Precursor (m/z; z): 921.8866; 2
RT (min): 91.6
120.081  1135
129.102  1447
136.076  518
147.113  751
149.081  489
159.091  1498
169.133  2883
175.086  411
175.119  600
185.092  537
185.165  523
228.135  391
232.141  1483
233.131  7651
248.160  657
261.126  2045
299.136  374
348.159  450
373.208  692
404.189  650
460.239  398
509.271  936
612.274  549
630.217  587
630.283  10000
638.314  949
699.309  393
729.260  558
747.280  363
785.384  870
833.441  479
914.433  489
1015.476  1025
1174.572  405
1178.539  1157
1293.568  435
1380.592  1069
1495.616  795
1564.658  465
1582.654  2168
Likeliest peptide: M(+15.99)ISDSDYTEFENFTK
Chance of being right: 99%
Modifications: oxidation on M1
Monoisotopic mass: 1841.7666 Da
Matched intensity: 51%
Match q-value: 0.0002
From protein: Large ribosomal subunit protein uL4 C-terminal domain-containing protein (AXG93_2779s1090, A0A176W4M1)
Location: 384-398
Protein's organism: Marchantia polymorpha
Fragment matches:
immonium F: 120.08
y1-18: 129.10
immonium Y: 136.08
y1: 147.11
a2: 233.13
y2: 248.16
b2: 261.13
b3: 348.16
y4: 509.27
y5: 638.31
y6: 785.38
y7: 914.43
y8: 1015.48
y9: 1178.54
y10: 1293.57
y11: 1380.59
y12: 1495.62
y13-18: 1564.66
y13: 1582.65

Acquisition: Sample organism: Marchantia polymorpha. Digestion protease: trypsin. Data were collected with HCD fragmentation on Orbitrap Exploris 480.